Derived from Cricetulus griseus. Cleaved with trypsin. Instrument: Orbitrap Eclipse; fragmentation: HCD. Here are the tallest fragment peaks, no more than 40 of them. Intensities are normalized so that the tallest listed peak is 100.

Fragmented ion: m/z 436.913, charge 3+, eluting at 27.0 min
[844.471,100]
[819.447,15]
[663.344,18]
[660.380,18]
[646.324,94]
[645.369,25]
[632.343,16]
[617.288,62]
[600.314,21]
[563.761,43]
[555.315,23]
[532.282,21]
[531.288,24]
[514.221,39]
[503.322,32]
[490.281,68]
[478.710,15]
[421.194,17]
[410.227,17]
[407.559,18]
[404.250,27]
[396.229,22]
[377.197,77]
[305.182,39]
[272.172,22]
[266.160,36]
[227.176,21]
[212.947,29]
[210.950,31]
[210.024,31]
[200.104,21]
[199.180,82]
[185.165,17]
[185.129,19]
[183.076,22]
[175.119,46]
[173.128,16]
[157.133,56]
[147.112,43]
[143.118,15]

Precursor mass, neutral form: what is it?
Evaluating 3 × (m/z − 1.00728) gives 1307.717 Da.

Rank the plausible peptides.
AQHKPSGLIMAR
Match confidence: 90%

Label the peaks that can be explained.
175.12: y1
377.20: y3
490.28: y4
660.38: y6
844.47: y8
555.32: y10(2+)
200.10: b2
819.45: b8
410.23: b8(2+)
183.08: b2-17

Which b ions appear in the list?
b2 and b8.

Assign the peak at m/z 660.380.
At m/z 660.380: y6, corresponding to the last 6 residues (GLIMAR), charge 1+.

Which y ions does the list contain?
y1, y3, y4, y6, y8 and y10.

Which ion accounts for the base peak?
The ion observed at m/z 844.471 is y8. It represents the last 8 residues (PSGLIMAR), charge 1+.